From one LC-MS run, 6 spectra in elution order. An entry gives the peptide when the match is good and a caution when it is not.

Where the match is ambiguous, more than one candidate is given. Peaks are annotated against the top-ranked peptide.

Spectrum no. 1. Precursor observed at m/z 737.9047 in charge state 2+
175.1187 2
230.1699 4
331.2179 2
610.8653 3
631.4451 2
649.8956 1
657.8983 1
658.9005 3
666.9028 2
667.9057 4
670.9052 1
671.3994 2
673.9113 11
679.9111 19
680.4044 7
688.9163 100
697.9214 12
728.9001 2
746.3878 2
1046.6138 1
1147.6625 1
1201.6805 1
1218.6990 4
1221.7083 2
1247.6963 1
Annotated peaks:
175.1187 → y1
230.1699 → whole tag
331.2179 → b1
631.4451 → y3
688.9163 → prec-H3PO4 2+
728.9001 → prec-H2O 2+
746.3878 → b6-H3PO4
1046.6138 → y8-H3PO4
Suggested sequence: [TMT6plex]-TT[Phospho]SASSVK[TMT6plex]R, probability 25% or [TMT6plex]-TTSASS[Phospho]VK[TMT6plex]R, probability 25% or [TMT6plex]-TTSAS[Phospho]SVK[TMT6plex]R, probability 20% or [TMT6plex]-TTS[Phospho]ASSVK[TMT6plex]R, probability 20%
The fragments leave the site open.

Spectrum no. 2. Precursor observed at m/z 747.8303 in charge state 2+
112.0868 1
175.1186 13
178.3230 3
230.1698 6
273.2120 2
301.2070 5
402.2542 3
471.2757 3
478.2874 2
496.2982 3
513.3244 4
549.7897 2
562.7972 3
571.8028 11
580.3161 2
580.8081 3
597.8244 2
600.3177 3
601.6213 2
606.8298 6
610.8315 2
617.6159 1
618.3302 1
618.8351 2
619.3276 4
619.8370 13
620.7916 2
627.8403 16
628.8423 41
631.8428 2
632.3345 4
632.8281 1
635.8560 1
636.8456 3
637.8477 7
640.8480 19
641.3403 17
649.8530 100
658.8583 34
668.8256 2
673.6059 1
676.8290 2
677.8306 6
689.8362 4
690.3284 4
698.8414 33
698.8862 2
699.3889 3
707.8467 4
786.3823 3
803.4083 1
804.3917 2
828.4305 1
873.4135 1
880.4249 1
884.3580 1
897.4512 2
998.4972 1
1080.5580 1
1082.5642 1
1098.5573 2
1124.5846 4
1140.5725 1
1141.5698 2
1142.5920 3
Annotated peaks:
112.0868 → imm(R-NH3)
175.1186 → y1
230.1698 → whole tag
273.2120 → a1
301.2070 → b1
402.2542 → b2
471.2757 → b3-H3PO4
513.3244 → y4-H3PO4
600.3177 → b4-H3PO4
698.8414 → prec-H3PO4 2+
699.3889 → y6-H3PO4
786.3823 → b6-H3PO4
828.4305 → y7-H3PO4
884.3580 → b6
Suggested sequence: [TMT6plex]-ATS[Phospho]EGES[Phospho]LRR, probability 98%
PTMs: a TMT 6/10/11-plex tag on the N-terminus, phosphorylation on S3 and phosphorylation on S7 | Formula: C51[13C]4H98N17[15N]O26P2 | Theoretical neutral mass: 1493.6479 Da

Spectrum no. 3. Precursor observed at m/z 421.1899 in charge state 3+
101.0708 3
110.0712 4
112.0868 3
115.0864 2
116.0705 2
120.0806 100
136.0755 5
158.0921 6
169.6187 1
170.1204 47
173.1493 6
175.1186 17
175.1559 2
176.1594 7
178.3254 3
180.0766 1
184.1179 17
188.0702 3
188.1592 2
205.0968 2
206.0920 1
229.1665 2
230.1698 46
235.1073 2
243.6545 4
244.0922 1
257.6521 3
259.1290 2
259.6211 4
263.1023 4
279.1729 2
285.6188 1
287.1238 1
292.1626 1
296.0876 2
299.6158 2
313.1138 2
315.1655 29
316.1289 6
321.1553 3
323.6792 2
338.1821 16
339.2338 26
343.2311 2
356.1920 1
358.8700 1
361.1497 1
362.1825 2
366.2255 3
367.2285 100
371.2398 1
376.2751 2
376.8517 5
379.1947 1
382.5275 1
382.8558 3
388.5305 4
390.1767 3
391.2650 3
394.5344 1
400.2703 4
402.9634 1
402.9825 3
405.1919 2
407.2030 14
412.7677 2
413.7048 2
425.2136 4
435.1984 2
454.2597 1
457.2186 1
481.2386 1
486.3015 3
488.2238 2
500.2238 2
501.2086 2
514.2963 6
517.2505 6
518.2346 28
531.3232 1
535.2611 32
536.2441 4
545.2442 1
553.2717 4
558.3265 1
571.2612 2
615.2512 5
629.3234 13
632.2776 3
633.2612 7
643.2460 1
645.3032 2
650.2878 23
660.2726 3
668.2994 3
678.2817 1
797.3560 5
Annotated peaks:
101.0708 → imm(Q)
110.0712 → imm(H)
112.0868 → imm(R-NH3)
120.0806 → imm(F)
136.0755 → imm(Y)
158.0921 → y1-NH3
175.1186 → y1
184.1179 → b1 2+
230.1698 → whole tag
235.1073 → int FD-CO
244.0922 → int DQ
257.6521 → b2 2+
263.1023 → int FD
315.1655 → b3 2+
321.1553 → y2-NH3
338.1821 → y2
339.2338 → a1
367.2285 → b1
379.1947 → b4 2+
388.5305 → prec-H3PO4 3+
407.2030 → y3-H3PO4
413.7048 → b5-H3PO4 2+
486.3015 → a2
514.2963 → b2
535.2611 → y4-H3PO4
629.3234 → b3
650.2878 → y5-H3PO4
797.3560 → y6-H3PO4
Suggested sequence: [TMT6plex]-HFDQS[Phospho]YR, probability 99%
PTMs: a TMT 6/10/11-plex tag on the N-terminus and phosphorylation on S5 | Formula: C50[13C]4H78N14[15N]O18P | Theoretical neutral mass: 1260.5491 Da

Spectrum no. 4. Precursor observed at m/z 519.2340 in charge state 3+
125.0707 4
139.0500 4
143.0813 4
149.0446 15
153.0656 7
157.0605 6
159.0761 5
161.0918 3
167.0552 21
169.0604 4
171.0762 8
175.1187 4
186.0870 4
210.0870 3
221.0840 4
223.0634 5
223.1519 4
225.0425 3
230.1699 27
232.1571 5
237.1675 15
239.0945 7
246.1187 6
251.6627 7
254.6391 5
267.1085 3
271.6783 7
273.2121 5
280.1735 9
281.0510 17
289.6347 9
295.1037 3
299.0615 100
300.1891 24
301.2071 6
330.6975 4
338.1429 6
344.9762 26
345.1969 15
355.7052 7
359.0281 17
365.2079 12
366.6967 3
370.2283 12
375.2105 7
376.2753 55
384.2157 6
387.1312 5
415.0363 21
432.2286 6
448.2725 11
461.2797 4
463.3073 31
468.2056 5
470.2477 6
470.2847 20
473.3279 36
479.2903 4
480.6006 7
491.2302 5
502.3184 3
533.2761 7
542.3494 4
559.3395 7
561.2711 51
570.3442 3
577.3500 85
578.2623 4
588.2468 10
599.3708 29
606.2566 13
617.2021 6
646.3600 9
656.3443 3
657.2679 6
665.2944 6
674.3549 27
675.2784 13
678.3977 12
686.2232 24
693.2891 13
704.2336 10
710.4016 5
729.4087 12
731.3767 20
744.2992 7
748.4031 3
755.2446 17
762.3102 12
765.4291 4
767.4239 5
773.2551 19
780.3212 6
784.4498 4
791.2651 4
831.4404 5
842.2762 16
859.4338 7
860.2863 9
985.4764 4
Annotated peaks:
223.1519 → y2-H2O 2+
230.1699 → whole tag
232.1571 → y2 2+
251.6627 → y3-H2O 2+
273.2121 → a1
280.1735 → y4-H2O 2+
301.2071 → b1
330.6975 → y5-H2O 2+
370.2283 → b2-H3PO4
376.2753 → y1
463.3073 → y2
468.2056 → b2
470.2477 → y8 2+
502.3184 → y3-H2O
559.3395 → y4-H2O
577.3500 → y4
606.2566 → b4-H3PO4
617.2021 → b3
678.3977 → y5
686.2232 → b4-H2O
693.2891 → b5-H3PO4
704.2336 → b4
748.4031 → y6-NH3
765.4291 → y6
773.2551 → b5-H2O
780.3212 → b6-H3PO4
791.2651 → b5
860.2863 → b6-H2O
Suggested sequence: [TMT6plex]-AS[Phospho]C[Methylthio]SSSTGGSK[TMT6plex], probability 99%
PTMs: a TMT 6/10/11-plex tag on the N-terminus, phosphorylation on S2, methylthio (MMTS) blocking on C3 and a TMT 6/10/11-plex tag on K11 | Formula: C52[13C]8H105N14[15N]2O25PS2 | Theoretical neutral mass: 1554.6825 Da

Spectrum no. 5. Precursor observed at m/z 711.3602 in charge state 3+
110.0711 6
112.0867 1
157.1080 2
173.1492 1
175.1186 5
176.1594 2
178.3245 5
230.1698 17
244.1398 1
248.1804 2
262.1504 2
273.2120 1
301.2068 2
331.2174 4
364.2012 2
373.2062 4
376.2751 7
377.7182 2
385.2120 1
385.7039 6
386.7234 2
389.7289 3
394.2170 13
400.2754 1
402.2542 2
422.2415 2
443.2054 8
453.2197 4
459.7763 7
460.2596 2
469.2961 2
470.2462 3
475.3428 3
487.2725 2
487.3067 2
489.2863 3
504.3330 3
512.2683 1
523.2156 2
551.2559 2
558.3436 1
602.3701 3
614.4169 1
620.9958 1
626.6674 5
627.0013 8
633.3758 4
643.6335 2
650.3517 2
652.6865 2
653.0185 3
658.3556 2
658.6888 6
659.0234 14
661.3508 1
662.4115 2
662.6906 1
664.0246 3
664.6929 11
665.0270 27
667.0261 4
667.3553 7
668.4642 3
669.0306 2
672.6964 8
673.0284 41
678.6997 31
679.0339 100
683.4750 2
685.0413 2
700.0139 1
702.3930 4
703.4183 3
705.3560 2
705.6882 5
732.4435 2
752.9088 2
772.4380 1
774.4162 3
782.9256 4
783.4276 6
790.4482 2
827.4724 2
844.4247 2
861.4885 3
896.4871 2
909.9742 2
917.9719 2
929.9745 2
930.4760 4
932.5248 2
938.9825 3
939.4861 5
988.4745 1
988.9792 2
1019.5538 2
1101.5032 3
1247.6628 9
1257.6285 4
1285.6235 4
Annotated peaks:
112.0867 → imm(R-NH3)
157.1080 → y1-H2O
175.1186 → y1
230.1698 → whole tag
244.1398 → y2-H2O
262.1504 → y2
331.2174 → b1
373.2062 → int ASLT
394.2170 → y7-H3PO4 2+
402.2542 → b2
443.2054 → y7 2+
487.2725 → y4-H3PO4
489.2863 → b3
602.3701 → b4
678.6997 → prec-H3PO4 3+
703.4183 → b5
705.3560 → prec-H2O 3+
705.6882 → prec-NH3 3+
772.4380 → b6-H2O
774.4162 → b14 2+
790.4482 → b6
861.4885 → b7
932.5248 → b8
1019.5538 → b9
1247.6628 → b11
Suggested sequence: [TMT6plex]-TASLTSAASIDGSRS[Phospho]RSR, probability 45% or [TMT6plex]-TASLTSAASIDGSRSRS[Phospho]R, probability 40% or [TMT6plex]-TASLTSAASIDGS[Phospho]RSRSR, probability 15%
The fragments leave the site open.

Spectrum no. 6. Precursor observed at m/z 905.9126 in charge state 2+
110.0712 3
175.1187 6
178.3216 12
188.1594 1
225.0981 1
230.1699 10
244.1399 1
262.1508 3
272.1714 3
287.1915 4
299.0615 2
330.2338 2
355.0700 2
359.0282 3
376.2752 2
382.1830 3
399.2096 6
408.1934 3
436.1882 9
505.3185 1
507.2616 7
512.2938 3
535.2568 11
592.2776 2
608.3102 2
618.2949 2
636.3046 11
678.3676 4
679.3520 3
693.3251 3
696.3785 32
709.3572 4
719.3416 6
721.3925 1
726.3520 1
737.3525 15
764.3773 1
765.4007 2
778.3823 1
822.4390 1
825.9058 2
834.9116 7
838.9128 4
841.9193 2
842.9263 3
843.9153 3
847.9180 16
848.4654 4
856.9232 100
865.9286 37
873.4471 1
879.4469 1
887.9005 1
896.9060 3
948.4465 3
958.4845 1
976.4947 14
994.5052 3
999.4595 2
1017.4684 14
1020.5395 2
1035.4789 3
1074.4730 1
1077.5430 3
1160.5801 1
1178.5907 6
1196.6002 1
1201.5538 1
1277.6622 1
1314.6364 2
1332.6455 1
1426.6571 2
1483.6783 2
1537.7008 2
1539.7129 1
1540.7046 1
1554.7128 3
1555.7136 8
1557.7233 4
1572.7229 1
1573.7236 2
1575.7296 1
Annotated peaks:
110.0712 → imm(H)
175.1187 → y1
225.0981 → int HS
230.1699 → whole tag
244.1399 → y2-H2O
262.1508 → y2
287.1915 → b1
382.1830 → y3-NH3
399.2096 → y3
408.1934 → a2
436.1882 → b2
507.2616 → a3
512.2938 → y4
535.2568 → b3
608.3102 → a4
618.2949 → b4-H2O
636.3046 → b4
678.3676 → y6-H2O
679.3520 → y6-NH3
696.3785 → y6
709.3572 → a5
719.3416 → b5-H2O
726.3520 → b12-H3PO4 2+
737.3525 → b5
765.4007 → y7-H3PO4
856.9232 → prec-H3PO4 2+
879.4469 → y8-H3PO4
896.9060 → prec-H2O 2+
948.4465 → b7
976.4947 → y9-H3PO4
1017.4684 → b8-H3PO4
1074.4730 → y9
1077.5430 → y10-H3PO4
1178.5907 → y11-H3PO4
1201.5538 → b10-H3PO4
1277.6622 → y12-H3PO4
1314.6364 → b11-H3PO4
1426.6571 → y13-H3PO4
Suggested sequence: [TMT6plex]-GC[Methylthio]VTTPNS[Phospho]PSLHSR, probability 99%
PTMs: a TMT 6/10/11-plex tag on the N-terminus, methylthio (MMTS) blocking on C2 and phosphorylation on S8 | Formula: C68[13C]4H121N21[15N]O26PS2 | Theoretical neutral mass: 1809.8106 Da

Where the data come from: The sample comes from Mus musculus. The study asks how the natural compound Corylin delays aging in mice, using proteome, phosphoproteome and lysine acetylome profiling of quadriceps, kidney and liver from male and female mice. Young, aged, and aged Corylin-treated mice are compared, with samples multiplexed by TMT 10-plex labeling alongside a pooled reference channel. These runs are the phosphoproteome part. Sample conditions: strain: C57BL/6J; material: quadriceps muscle; extract: TiO2 phosphopeptide enrichment (acetyl-lysine flow-through); sex: female; mixed groups: young, aged, aged + Corylin, pooled reference. The protease here was trypsin. The mass spectrometer used for acquisition was Orbitrap Fusion Lumos.